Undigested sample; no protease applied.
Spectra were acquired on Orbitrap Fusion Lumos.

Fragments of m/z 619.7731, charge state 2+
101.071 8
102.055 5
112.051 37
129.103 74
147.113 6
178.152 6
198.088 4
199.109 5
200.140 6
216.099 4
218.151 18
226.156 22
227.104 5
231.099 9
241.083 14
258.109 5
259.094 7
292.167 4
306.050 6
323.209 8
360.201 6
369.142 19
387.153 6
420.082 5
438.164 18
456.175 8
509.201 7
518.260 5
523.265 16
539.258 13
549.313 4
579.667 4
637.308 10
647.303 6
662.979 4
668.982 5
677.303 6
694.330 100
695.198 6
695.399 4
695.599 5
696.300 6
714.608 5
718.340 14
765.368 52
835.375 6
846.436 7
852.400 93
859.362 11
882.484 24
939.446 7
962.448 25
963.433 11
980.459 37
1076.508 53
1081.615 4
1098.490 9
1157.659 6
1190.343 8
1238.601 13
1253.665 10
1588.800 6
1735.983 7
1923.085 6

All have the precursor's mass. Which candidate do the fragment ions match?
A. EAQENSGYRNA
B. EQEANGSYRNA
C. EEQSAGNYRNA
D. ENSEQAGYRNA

Answer: C

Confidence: secure
Fragment assignments: 101.071 = Q immonium; 102.055 = a1+; 198.088 = internal QS-H2O; 216.099 = internal QS; 231.099 = a2+; 241.083 = b2-H2O+; 258.109 = internal EQ; 259.094 = b2+; 360.201 = y3+; 369.142 = b3-H2O+; 387.153 = b3+; 456.175 = b4-H2O+; 523.265 = y4+; 637.308 = y5+; 677.303 = y6-NH3+; 694.330 = y6+; 765.368 = y7+; 835.375 = y8-NH3+; 852.400 = y8+; 962.448 = y9-H2O+; 963.433 = y9-NH3+; 980.459 = y9+